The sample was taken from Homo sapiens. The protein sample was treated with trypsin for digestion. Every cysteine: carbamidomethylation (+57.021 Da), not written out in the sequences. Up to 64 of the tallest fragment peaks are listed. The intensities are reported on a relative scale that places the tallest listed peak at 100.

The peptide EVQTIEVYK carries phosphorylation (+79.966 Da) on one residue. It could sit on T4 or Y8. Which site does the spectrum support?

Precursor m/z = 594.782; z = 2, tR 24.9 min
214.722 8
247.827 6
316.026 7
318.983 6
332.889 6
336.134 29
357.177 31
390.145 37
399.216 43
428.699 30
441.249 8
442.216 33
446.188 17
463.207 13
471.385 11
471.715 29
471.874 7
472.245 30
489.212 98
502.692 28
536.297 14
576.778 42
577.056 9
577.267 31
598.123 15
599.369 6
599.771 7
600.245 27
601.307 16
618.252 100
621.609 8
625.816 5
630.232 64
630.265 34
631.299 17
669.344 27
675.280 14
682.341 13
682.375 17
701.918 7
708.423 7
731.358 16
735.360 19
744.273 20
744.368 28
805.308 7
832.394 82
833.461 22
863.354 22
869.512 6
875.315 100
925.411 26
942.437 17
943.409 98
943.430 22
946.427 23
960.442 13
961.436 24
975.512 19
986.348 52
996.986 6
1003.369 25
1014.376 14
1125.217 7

On the basis of y(2) at 390.145, y(3) at 489.212 and y(4) at 618.252, the site that fits is Y8, not T4. Site = Y8; peptide = EVQTIEVY(+79.97)K.

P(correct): 99%
Annotation:
b(3): 357.177
y(2): 390.145
y(7)-18^2: 471.715
y(3): 489.212
y(4)-18: 600.245
y(4): 618.252
b(6)-18: 682.341
y(6): 832.394
y(7)-18: 942.437
y(7)-17: 943.409
y(7): 960.442